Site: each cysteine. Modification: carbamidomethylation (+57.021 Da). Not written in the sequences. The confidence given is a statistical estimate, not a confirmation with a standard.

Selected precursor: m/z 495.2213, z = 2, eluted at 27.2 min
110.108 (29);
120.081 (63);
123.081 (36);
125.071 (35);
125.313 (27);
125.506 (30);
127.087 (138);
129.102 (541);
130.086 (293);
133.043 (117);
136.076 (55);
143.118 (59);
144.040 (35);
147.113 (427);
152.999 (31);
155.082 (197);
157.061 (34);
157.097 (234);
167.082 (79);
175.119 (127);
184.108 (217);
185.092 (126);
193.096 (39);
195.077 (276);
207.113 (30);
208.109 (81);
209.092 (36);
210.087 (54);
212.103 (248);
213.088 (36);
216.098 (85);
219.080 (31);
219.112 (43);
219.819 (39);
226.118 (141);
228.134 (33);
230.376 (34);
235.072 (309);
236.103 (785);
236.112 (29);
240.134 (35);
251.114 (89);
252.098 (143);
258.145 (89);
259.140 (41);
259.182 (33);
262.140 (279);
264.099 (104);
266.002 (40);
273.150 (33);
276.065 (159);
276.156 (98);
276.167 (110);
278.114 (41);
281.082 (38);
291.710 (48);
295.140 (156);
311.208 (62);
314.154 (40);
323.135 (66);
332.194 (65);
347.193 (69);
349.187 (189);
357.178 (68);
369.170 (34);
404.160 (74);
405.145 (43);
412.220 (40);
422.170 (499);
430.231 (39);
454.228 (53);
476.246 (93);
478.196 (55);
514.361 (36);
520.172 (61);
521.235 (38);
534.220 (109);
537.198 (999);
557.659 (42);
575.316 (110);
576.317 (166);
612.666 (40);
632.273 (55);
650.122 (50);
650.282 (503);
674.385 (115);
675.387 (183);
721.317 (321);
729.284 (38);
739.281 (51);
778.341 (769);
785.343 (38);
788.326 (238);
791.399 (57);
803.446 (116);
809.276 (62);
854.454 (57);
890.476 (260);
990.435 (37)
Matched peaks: 147.113 y1, 262.140 y2, 422.170 y3, 537.198 y4, 650.282 y5, 721.317 y6, 778.341 y7, 212.103 b2, 129.102 y1-H2O, 130.086 y1-NH3, 404.160 y3-H2O, 405.145 y3-NH3, 520.172 y4-NH3, 632.273 y5-H2O, 195.077 b2-NH3, 251.114 b3-H2O, 252.098 b3-NH3, 323.135 b4-NH3, 184.108 a2, 127.087 PG-CO internal, 155.082 PG internal, 226.118 PGA internal, 276.065 N[Deamidated]C internal, 357.178 GALN[Deamidated] internal, 454.228 PGALN[Deamidated] internal, 133.043 immonium C(cam)
Assignment: NPGALN[Deamidated]CDK (high, 99%)
Modifications: deamidation on N6; Calculated monoisotopic mass: 988.4284 Da; Explained intensity: 53%; Source protein: Sarcalumenin (SRL, Q86TD4); Organism: Homo sapiens; Observed mass: 988.428 Da; Order taken from the database: N1-P2

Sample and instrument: The sample derives from Homo sapiens. The sample: clinical group: histologically normal; time: adult; material: heart; extract: basic reversed-phase peptide fractionation; method: basic reversed-phase fractionation, LTQ Orbitrap Elite; fraction: 11. Protease for the digest: trypsin. Precursors were fragmented using HCD.